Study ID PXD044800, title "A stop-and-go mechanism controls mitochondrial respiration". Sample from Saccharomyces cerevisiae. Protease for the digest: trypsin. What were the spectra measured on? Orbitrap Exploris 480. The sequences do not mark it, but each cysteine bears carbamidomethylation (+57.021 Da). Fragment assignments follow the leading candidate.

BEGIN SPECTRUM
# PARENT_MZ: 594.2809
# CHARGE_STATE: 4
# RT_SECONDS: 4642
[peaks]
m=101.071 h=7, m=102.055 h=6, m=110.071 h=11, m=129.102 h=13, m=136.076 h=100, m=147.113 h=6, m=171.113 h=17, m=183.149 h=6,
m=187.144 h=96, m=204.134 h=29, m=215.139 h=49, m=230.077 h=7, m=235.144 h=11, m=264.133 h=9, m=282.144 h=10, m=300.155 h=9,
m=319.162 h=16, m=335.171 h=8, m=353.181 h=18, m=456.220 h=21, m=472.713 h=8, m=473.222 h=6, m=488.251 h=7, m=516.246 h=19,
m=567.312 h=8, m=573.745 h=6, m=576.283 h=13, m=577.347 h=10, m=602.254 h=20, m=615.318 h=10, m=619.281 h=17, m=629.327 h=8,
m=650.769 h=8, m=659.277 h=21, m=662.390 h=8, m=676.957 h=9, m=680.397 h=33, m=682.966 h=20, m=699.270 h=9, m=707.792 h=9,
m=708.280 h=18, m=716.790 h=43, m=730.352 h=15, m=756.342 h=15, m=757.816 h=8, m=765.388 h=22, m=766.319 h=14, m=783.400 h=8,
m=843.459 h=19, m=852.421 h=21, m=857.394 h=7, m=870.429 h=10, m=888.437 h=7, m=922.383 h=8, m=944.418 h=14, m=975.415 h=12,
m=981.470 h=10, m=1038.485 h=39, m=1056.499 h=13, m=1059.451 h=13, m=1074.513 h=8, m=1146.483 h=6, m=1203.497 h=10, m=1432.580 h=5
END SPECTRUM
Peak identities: 147.113 = y1 +K | 204.134 = y2 +G | 319.162 = y3 +D | 456.220 = y4 +H | 619.281 = y5 +Y | 756.342 = y6 +H | 857.394 = y7 +T | 944.418 = y8 +S | 472.713 = y8++ | 1059.451 = y9 +D | 1146.483 = y10 +S | 573.745 = y10++ | 1203.497 = y11 +G | 602.254 = y11++ | 659.277 = y12++ +N | 1432.580 = y13 +D | 716.790 = y13++ | 766.319 = y14++ +V | 975.415 = y18++ | 682.966 = y19+++ +P | 215.139 = b2 +TI | 680.397 = b7 | 843.459 = b8 +Y | 129.102 = y1-H2O | 650.769 = y12-NH3++ | 707.792 = y13-H2O++ | 708.280 = y13-NH3++ | 757.816 = y14-NH3++ | 662.390 = b7-H2O | 187.144 = a2 | 230.077 = internal DN | 264.133 = internal PPS-H2O | 282.144 = internal PPS | 353.181 = internal PPSA | 516.246 = internal PPSAY | 615.318 = internal PPSAYV | 110.071 = immonium H | 136.076 = immonium Y
Sequence: TIIPPSAYVDNGSDSTHYHDGK
Match confidence: 0.99
Elemental formula: C103H152N28O37
Precursor error: +3.0 ppm
Backbone bonds with an ion: 18 of 21
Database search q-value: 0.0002
Observed mass: 2373.094 Da